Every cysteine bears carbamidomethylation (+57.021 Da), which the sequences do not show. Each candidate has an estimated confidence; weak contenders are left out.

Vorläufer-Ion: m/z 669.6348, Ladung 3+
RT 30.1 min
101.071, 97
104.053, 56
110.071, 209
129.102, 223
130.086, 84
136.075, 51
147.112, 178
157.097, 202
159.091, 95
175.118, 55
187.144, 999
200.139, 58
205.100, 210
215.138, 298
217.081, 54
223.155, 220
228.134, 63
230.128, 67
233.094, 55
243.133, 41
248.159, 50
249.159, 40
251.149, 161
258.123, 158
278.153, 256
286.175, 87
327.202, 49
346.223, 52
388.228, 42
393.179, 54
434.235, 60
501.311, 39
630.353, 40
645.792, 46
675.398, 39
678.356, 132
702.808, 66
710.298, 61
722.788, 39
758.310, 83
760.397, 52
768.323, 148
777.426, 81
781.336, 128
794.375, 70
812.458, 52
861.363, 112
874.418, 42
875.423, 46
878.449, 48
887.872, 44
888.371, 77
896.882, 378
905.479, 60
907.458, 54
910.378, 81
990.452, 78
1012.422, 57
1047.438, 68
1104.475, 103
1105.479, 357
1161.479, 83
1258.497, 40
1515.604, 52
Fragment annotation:
147.112  y1
278.153  y2
393.179  y3
710.298  y6
781.336  y7
910.378  y8
1047.438  y9
1161.479  y10
702.808  y12^2
768.323  y13^2
861.363  y14^2
896.882  y15^2
215.138  b2
286.175  b3
129.102  y1-H2O
130.086  y1-NH3
887.872  y15-H2O^2
888.371  y15-NH3^2
187.144  a2
230.128  internal AW-CO
258.123  internal AW
104.053  immonium M
110.071  immonium H
159.091  immonium W
Peptide call: TIAWMDKNHEASTEDMK
Reliability: confident
Competing matches: n/a
Modified residues: none
Error: -2.4 ppm
Share of listed intensity explained: 56%
Bond coverage: 12 of 16
Neutral mass: 2005.883 Da
Order not shown by the fragments: T1-I2, D6-K7, S12-E14

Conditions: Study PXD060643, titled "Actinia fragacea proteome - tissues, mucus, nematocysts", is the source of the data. In terms of species, the sample is from Actinia fragacea. The sample: material: nematocysts; extract: SDT buffer protein extract, trypsin digest. The peptides result from digestion with trypsin. Spectra were acquired on Q Exactive HF.